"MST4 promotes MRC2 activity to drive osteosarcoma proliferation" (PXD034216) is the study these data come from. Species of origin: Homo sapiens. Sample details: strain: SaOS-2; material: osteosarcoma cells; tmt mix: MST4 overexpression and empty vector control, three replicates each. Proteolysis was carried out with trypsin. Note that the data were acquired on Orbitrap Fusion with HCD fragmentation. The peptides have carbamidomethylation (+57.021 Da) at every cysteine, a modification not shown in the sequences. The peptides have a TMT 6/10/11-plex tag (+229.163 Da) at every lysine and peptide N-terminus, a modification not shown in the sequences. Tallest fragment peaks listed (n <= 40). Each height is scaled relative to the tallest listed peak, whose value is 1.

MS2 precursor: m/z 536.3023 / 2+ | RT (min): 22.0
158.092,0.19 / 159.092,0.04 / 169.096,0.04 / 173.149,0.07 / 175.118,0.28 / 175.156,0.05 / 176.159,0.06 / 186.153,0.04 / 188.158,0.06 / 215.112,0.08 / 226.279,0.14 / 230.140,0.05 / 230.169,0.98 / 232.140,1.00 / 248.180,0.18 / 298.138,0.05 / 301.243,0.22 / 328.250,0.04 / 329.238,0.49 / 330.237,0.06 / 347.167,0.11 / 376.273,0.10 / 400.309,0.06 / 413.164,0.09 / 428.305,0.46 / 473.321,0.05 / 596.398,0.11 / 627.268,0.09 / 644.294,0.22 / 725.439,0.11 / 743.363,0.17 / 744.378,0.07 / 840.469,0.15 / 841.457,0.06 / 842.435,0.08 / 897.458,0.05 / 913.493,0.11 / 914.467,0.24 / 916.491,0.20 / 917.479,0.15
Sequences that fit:
1. VVPAEDGR	near certain
Modified residues: only the fixed ones
Elemental formula: C43[13C]4H79N12[15N]O15
Calculated mass: 1070.5923 Da
Mass error: -2.1 ppm
Share of listed intensity explained: 72%
Observed mass: 1070.590 Da
Order taken from the database: P3-A4
Peaks accounted for: {"y1-NH3+": 158.09, "int PA": 169.10, "y1+": 175.12, "y2-NH3+": 215.11, "cleaved tag": 230.17, "y2+": 232.14, "int PAE": 298.14, "a1+": 301.24, "b1+": 329.24, "y3+": 347.17, "a2+": 400.31, "int PAED": 413.16, "b2+": 428.31, "b4+": 596.40, "y6-NH3+": 627.27, "y6+": 644.29, "b5+": 725.44, "y7+": 743.36, "b6+": 840.47}